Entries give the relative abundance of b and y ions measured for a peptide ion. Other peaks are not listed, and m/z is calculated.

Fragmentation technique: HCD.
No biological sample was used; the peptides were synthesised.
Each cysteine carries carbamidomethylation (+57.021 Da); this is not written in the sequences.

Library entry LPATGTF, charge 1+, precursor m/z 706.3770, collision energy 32
593.2930=1600 [y6]
541.2980=1600 [b6]
496.2402=1400 [y5]
440.2504=2500 [b5]
425.2031=1400 [y4]
383.2289=3301 [b4]
324.1554=1300 [y3]
282.1812=9302 [b3]
267.1339=2600 [y2]
211.1441=10000 [b2]
166.0863=1500 [y1]

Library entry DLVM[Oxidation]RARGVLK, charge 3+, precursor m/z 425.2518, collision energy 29
579.8606=222 [y10 2+]
564.3214=10000 [b10 2+]
523.3186=2666 [y9 2+]
507.7793=3889 [b9 2+]
473.7844=444 [y8 2+]
458.2451=333 [b8 2+]
429.7343=222 [b7 2+]
416.2867=111 [y4]
400.2667=222 [y7 2+]
322.2161=111 [y6 2+]
260.1969=333 [y2]
229.1183=1444 [b2]
147.1128=3667 [y1]

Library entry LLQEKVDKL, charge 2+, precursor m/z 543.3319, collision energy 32
972.5724=3899 [y8]
954.5618=700 [b8]
859.4883=10000 [y7]
826.4669=2100 [b7]
731.4298=5298 [y6]
612.3715=300 [b5]
602.3872=3201 [y5]
486.7899=8901 [y8 2+]
484.2766=500 [b4]
477.7846=1200 [b8 2+]
474.2922=1500 [y4]
430.2478=3701 [y7 2+]
375.2238=1899 [y3]
355.2340=1500 [b3]
260.1969=2600 [y2]
227.1754=4500 [b2]
132.1019=1300 [y1]

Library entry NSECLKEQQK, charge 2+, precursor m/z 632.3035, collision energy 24
1117.4943=3789 [b9]
1062.5248=3369 [y8]
989.4357=1053 [b8]
933.4822=6841 [y7]
861.3771=2737 [b7]
773.4516=3474 [y6]
660.3675=5684 [y5]
604.2396=1053 [b5]
575.2820=8315 [y9 2+]
532.2725=10000 [y4]
531.7661=7158 [y8 2+]
491.1555=1368 [b4]
467.2448=1158 [y7 2+]
403.2299=2737 [y3]
331.1248=2737 [b3]
275.1714=1473 [y2]
202.0822=5054 [b2]
147.1128=5366 [y1]

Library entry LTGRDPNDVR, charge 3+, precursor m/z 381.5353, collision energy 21
600.3100=500 [y5]
543.2885=300 [b5]
515.2573=10000 [y9 2+]
464.7334=6001 [y8 2+]
389.2143=200 [y3]
300.6586=500 [y5 2+]
274.1874=2500 [y2]
272.1479=200 [b5 2+]
215.1390=600 [b2]
175.1190=100 [y1]